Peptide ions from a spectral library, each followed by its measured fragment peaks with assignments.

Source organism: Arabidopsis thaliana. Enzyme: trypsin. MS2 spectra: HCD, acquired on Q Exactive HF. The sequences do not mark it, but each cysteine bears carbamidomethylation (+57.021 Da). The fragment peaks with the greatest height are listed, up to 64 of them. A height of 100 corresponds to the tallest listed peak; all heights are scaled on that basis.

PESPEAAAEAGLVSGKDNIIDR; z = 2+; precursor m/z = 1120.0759
124.446|35
124.457|15
124.502|28
136.076|24
175.119|100 "y1"
199.107|7 "a2"
227.102|29 "b2"
244.093|13
290.144|16 "y2"
296.124|7 "b3-H2O"
298.138|25 "int PEA"
302.089|50
314.134|53 "b3"
369.176|18 "int PEAA"
373.208|17
385.172|16 "int SPEA"
389.147|7
403.230|21 "y3"
411.188|7 "b4"
440.211|6 "int PEAAA"
456.209|15
518.195|6
540.232|33 "b5"
569.257|9 "int PEAAAE"
593.255|7 "b6-H2O"
599.375|27
611.267|44 "b6"
630.355|60 "y5"
656.290|7
664.294|9 "b7-H2O"
682.307|40 "b7"
745.384|25 "y6"
753.342|31 "b8"
754.977|6
769.481|34
850.446|7 "y17^2"
882.384|28 "b9"
882.566|12
930.499|29 "y8"
953.421|25 "b10"
963.502|76 "y19^2"
969.975|7
998.015|15 "y20-H2O^2"
1007.010|88 "y20^2"
1010.441|8 "b11"
1017.533|82 "y9"
1102.064|7
1111.063|37 "parent-H2O^2"
1116.606|56 "y10"
1123.536|8 "b12"
1124.514|6
1222.601|23 "b13"
1229.683|19 "y11"
1286.713|79 "y12"
1357.737|59 "y13"
1417.753|16
1418.759|18
1486.793|52 "y14"
1557.832|57 "y15"
1609.782|18 "b17"
1628.857|28 "y16"
1699.900|17 "y17"
1937.904|6
2065.017|23 "b21"
Estimated confidence: fairly high

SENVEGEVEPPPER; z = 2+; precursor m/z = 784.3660
129.102|7
186.124|1
189.086|1 "a2"
213.160|2
217.083|3 "b2"
218.150|1
226.118|11
230.150|1
274.013|4
291.167|1
297.156|8
301.947|6
315.166|2
331.125|7 "b3"
337.150|1
342.204|2
401.217|1 "y3"
402.025|1
402.201|2 "a4"
425.251|5
430.193|2 "b4"
443.261|100
448.030|13
554.296|9
567.317|3
572.305|12
595.320|21 "y5"
638.350|8
724.364|2 "y6"
729.414|4
745.309|1 "b7"
766.450|1
774.855|1
823.427|1 "y7"
824.442|1
871.485|4
888.319|2
929.443|2
980.466|1
1009.490|6 "y9"
1138.526|7 "y10"
1337.596|2
Estimated confidence: high